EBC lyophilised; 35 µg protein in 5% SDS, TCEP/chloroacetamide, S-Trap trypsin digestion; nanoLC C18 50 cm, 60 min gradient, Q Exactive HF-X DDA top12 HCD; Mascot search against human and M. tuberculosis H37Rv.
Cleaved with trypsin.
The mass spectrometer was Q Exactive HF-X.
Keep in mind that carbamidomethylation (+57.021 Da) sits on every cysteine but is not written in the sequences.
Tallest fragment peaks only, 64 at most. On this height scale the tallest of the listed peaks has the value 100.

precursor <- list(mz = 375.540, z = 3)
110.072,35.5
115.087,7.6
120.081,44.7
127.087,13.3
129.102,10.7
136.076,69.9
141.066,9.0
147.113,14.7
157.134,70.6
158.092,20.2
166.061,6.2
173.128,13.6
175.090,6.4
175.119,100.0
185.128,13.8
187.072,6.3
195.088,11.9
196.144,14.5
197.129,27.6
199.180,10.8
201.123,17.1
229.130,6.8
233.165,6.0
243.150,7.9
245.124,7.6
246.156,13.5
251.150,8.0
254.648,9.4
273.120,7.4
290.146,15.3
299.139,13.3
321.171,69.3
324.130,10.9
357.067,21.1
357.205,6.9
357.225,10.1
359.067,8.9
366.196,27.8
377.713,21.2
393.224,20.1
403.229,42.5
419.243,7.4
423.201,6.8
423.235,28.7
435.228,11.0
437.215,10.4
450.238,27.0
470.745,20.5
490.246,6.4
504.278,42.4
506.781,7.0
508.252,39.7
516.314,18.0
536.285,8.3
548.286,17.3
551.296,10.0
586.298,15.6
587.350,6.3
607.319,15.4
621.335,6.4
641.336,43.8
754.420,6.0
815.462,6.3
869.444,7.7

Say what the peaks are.
m/z 175.12: y_1 +R
m/z 504.28: y_4 +ESI
m/z 641.34: y_5 +H
m/z 321.17: y_5++
m/z 754.42: y_6 +I
m/z 377.71: y_6++
m/z 869.44: y_7 +D
m/z 435.23: y_7++
m/z 470.75: y_8++ +A
m/z 185.13: b_2 +AL
m/z 621.34: b_6
m/z 158.09: y_1-NH3
m/z 357.23: y_3-H2O
m/z 157.13: a_2
m/z 110.07: H immonium

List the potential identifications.
1. ALADIHESIR - 0.99
Likely also present: IGHEVAIIDR (3+), giving y_2 290.15, y_3 403.23, b_4 437.22, y_4 516.31, b_5 536.29, y_5 587.35, b_6 607.32, y_7 815.46